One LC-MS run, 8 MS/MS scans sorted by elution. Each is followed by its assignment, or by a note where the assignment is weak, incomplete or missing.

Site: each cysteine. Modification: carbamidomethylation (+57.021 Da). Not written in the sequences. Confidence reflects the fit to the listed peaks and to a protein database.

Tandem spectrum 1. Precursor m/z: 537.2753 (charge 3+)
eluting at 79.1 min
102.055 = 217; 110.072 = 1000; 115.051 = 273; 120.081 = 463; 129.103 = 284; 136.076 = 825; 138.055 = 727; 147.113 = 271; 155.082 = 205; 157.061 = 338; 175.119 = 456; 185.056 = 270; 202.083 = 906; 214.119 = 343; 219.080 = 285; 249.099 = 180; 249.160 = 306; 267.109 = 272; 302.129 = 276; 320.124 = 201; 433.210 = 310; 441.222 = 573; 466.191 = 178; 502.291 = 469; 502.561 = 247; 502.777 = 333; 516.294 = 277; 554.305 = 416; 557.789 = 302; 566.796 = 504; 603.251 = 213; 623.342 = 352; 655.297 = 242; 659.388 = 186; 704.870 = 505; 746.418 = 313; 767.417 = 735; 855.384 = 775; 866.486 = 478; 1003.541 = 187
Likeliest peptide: SNYIEHVNVLHER 0.99
Elemental formula: C70H108N22O22 | Mass error: +2.0 ppm | Intensity explained: 54% | Measured neutral mass: 1608.804 Da
Annotated peaks:
* 102.055 = E immonium
* 110.072 = H immonium
* 136.076 = Y immonium
* 175.119 = y1
* 185.056 = b2-NH3
* 202.083 = b2
* 214.119 = int. VN
* 249.099 = int. EH-H2O
* 267.109 = int. EH
* 441.222 = y3
* 554.305 = y4
* 557.789 = y9-H2O++
* 566.796 = y9++
* 623.342 = y10++
* 704.870 = y11++
* 767.417 = y6
* 866.486 = y7
* 1003.541 = y8

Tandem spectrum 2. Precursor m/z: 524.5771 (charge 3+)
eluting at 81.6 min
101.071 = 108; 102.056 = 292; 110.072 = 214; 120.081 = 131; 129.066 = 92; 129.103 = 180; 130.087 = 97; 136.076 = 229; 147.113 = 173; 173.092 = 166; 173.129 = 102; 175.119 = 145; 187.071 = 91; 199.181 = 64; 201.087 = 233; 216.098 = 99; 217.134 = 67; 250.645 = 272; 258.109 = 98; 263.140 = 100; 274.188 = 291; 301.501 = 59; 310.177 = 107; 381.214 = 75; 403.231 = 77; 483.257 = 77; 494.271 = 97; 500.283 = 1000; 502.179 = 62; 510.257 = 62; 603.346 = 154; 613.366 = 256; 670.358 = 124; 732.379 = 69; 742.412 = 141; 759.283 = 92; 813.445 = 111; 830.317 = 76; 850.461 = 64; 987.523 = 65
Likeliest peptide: AEDGEAGEAELPEVR 0.99
Elemental formula: C64H102N18O28 | Mass error: -1.0 ppm | Intensity explained: 61% | Measured neutral mass: 1570.709 Da
Annotated peaks:
* 101.071 = int. AG-CO
* 102.056 = E immonium
* 129.066 = int. AG
* 173.092 = a2
* 175.119 = y1
* 187.071 = int. GE
* 201.087 = b2
* 250.645 = y4++
* 258.109 = int. GEA
* 274.188 = y2
* 403.231 = y3
* 483.257 = y4-NH3
* 500.283 = y4
* 502.179 = b5
* 613.366 = y5
* 742.412 = y6
* 759.283 = b8
* 813.445 = y7
* 830.317 = b9

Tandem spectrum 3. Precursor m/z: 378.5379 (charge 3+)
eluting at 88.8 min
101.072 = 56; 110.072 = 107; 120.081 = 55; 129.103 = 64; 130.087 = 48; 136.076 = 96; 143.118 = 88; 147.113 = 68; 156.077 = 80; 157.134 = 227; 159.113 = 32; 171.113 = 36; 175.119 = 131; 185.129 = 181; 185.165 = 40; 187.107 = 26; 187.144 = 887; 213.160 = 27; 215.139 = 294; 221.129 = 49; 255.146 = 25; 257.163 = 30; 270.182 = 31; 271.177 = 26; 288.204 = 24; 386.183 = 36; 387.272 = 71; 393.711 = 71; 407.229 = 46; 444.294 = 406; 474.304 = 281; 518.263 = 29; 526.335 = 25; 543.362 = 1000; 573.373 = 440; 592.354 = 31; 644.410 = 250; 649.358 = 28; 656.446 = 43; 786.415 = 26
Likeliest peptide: VTFHIEPYK 0.90
Elemental formula: C55H80N12O14 | Mass error: +0.2 ppm | Intensity explained: 12% | Measured neutral mass: 1132.592 Da
Annotated peaks:
* 110.072 = H immonium
* 120.081 = F immonium
* 129.103 = y1-H2O
* 130.087 = y1-NH3
* 136.076 = Y immonium
* 147.113 = y1
* 393.711 = y6++
* 407.229 = y3
* 518.263 = y4-H2O
* 649.358 = y5
* 786.415 = y6

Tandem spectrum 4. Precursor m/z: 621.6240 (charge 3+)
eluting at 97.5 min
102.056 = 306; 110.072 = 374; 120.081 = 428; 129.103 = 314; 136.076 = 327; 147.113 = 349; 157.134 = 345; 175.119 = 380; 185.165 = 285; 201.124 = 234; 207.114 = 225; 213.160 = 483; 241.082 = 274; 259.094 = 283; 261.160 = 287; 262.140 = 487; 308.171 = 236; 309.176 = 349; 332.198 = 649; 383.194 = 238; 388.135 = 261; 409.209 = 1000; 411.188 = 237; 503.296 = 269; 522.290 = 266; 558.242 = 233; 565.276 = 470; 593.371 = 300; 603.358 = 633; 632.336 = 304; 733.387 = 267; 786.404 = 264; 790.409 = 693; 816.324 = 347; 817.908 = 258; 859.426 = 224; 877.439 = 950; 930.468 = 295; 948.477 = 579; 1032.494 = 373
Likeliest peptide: EEAVEEEVASGTENTLR 0.99
Elemental formula: C75H123N21O34 | Mass error: -2.1 ppm | Intensity explained: 39% | Measured neutral mass: 1861.850 Da
Annotated peaks:
* 102.056 = a1
* 175.119 = y1
* 241.082 = b2-H2O
* 259.094 = b2
* 388.135 = int. EEE
* 411.188 = b4-H2O
* 503.296 = y4
* 558.242 = b5
* 632.336 = y5
* 733.387 = y6
* 790.409 = y7
* 816.324 = b7
* 859.426 = y8-H2O
* 877.439 = y8
* 930.468 = y9-H2O
* 948.477 = y9

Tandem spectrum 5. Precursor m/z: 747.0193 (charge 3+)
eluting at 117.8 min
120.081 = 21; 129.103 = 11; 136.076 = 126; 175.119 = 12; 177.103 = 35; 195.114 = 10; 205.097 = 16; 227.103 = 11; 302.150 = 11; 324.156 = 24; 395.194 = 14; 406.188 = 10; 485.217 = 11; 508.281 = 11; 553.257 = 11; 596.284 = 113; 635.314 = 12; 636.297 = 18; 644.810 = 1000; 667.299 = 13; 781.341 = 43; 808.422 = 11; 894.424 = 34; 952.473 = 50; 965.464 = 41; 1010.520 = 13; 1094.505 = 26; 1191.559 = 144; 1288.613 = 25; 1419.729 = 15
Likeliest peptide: DGYPYSHPHTLYFLESANK 0.60
Measured neutral mass: 2238.036 Da
Annotated peaks:
* 120.081 = F immonium
* 129.103 = y1-H2O
* 136.076 = Y immonium
* 635.314 = y16+++
* 808.422 = y7
* 952.473 = y16++
* 1419.729 = y12
Further peaks fit a co-eluting peptide: GFPPEAINNFCAR, 2+, precursor 746.85. Ions: y1 175.119, b2 205.097, b3 302.150, y3 406.188, y4 553.257, y5 667.299, y6 781.341, y7 894.424, y8 965.464, y9 1094.505, y10 1191.559, y11 1288.613

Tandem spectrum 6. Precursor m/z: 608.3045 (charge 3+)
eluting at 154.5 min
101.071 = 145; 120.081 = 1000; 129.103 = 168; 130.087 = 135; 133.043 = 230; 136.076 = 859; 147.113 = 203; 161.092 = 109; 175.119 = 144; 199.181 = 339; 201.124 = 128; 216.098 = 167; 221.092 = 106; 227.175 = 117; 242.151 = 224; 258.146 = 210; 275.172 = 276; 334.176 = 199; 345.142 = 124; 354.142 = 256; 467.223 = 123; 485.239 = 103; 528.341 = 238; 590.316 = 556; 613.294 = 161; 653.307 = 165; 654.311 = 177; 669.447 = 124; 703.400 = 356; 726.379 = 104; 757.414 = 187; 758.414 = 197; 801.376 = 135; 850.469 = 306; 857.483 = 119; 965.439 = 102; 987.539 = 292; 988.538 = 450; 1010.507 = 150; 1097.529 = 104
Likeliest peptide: ENQLQLSCFISQEVK 0.99
Elemental formula: C78H127N21O27S | Mass error: -0.8 ppm | Intensity explained: 51% | Measured neutral mass: 1821.892 Da
Annotated peaks:
* 101.071 = Q immonium
* 120.081 = F immonium
* 129.103 = y1-H2O
* 130.087 = y1-NH3
* 133.043 = C(cam) immonium
* 147.113 = y1
* 201.124 = int. LS
* 216.098 = a2
* 242.151 = int. QL
* 345.142 = int. SQE
* 354.142 = b3-H2O
* 467.223 = b4-H2O
* 485.239 = b4
* 590.316 = y5
* 613.294 = b5
* 703.400 = y6
* 726.379 = b6
* 850.469 = y7
* 1010.507 = y8
* 1097.529 = y9

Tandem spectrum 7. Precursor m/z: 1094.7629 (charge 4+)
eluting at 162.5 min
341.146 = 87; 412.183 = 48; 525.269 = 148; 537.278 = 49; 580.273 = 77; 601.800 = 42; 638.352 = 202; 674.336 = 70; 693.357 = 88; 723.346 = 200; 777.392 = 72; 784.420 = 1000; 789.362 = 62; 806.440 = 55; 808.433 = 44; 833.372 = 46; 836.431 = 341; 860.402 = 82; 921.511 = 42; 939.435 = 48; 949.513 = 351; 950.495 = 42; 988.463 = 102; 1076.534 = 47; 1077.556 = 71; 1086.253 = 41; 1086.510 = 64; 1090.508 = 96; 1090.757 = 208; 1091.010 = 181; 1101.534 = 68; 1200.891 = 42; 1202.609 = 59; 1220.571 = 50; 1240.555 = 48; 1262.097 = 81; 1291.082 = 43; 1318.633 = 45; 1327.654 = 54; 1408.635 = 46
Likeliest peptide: GPLGDSHLGEIWVNSPHTASGYYTIYDNETLQADHFNTR 0.90
Elemental formula: C194H279N53O64 | Mass error: +0.4 ppm | Intensity explained: 33% | Measured neutral mass: 4375.022 Da
Annotated peaks:
* 537.278 = y4
* 601.800 = y10++
* 674.336 = y5
* 723.346 = y12++
* 777.392 = b8
* 789.362 = y6
* 860.402 = y7
* 939.435 = b26+++
* 988.463 = y8
* 1076.534 = b11
* 1090.508 = precursor-NH3++++
* 1090.757 = precursor-NH3++++ 13C
* 1091.010 = precursor-NH3++++ 13C2
* 1101.534 = y9
* 1202.609 = y10
* 1262.097 = b24-NH3++
* 1318.633 = b25-NH3++

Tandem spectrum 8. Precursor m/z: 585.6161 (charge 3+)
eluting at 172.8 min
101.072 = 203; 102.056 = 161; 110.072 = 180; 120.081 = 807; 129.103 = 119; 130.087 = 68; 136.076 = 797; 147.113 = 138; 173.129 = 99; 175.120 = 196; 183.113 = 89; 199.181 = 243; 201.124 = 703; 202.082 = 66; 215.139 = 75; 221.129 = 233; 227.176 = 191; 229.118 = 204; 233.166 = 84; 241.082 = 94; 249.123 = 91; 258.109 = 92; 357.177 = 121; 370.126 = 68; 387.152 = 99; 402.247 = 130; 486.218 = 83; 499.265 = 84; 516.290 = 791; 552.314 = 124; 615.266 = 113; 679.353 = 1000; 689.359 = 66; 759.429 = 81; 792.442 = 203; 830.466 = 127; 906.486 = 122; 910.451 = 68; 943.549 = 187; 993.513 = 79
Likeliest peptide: DLQEEFSNLYNNIR 0.99
Elemental formula: C76H115N21O27 | Mass error: -0.4 ppm | Intensity explained: 71% | Measured neutral mass: 1753.826 Da
Annotated peaks:
* 101.072 = Q immonium
* 102.056 = E immonium
* 120.081 = F immonium
* 136.076 = Y immonium
* 175.120 = y1
* 201.124 = a2
* 202.082 = int. SN
* 229.118 = b2
* 258.109 = int. QE
* 357.177 = b3
* 387.152 = int. QEE
* 402.247 = y3
* 486.218 = b4
* 499.265 = y4-NH3
* 516.290 = y4
* 615.266 = b5
* 679.353 = y5
* 792.442 = y6
* 906.486 = y7
* 993.513 = y8

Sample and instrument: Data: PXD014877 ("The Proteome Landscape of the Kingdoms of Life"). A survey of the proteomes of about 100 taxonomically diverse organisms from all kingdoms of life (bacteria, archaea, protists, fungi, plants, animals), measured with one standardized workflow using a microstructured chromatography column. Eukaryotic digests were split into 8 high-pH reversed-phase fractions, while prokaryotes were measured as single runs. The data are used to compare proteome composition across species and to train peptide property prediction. Sample details: organism: Gallus gallus; fraction: high-pH fraction 7. Cleaved with trypsin. Tandem mass spectra were obtained on Q Exactive by means of HCD fragmentation.